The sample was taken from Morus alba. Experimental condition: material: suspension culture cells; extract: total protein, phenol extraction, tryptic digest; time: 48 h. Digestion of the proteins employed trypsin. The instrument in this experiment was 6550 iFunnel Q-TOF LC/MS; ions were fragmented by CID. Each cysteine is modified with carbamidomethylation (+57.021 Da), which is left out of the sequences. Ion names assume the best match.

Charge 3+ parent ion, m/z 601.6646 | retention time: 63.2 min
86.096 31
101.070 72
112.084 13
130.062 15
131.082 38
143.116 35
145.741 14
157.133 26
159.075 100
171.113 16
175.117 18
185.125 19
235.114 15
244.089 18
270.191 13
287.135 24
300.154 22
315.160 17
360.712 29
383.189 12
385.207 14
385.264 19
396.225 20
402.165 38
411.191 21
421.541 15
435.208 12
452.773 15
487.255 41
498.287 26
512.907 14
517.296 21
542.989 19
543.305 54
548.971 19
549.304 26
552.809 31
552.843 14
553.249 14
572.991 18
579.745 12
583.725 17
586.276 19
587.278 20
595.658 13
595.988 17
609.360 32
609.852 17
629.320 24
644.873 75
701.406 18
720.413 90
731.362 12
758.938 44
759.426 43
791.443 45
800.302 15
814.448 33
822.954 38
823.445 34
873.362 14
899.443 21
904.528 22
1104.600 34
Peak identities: y1 (175.117), y6 (720.413), y6^2+ (360.712), y7 (791.443), y7^2+ (396.225), y8 (904.528), y8^2+ (452.773), y9^2+ (517.296), y10 (1104.600), y10^2+ (552.809), y11^2+ (609.360), y12^2+ (644.873), y13^2+ (701.406), y14^2+ (758.938), y15^2+ (822.954), y15^3+ (548.971), b2 (159.075), b3 (287.135), b4 (402.165), b6 (586.276), b9 (899.443), y2-18 (270.191), y15-17^2+ (814.448), a2 (131.082), p-18^3+ (595.658), p-17^3+ (595.988), int. DIA (300.154), int. ALAE (385.207), immonium L/I (86.096), immonium Q (101.070), y15^3+ isotope (549.304)
Candidates:
1) SAQDIALAELAPTHPIR [very strong]
Error: +1.8 ppm
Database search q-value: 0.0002
Protein match: 14-3-3 protein 4 (L484_008661, W9RXJ7)
Position in protein: 259-275
Precursor neutral mass: 1801.972 Da
Order taken from the database: S1-A2, P12-I16